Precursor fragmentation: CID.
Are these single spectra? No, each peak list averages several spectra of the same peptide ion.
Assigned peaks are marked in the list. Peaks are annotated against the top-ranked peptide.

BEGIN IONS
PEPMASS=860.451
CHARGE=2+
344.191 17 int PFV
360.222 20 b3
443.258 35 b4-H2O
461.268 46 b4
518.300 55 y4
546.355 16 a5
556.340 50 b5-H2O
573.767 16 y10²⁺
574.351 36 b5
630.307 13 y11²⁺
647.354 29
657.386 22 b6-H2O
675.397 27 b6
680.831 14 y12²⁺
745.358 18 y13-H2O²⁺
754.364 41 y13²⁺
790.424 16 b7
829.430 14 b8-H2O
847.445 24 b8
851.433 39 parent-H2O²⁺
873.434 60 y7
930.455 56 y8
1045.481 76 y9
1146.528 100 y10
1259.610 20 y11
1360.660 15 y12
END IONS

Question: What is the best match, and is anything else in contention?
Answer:
* VIFTLTN(deam)GPEEPFVR - firm, 99%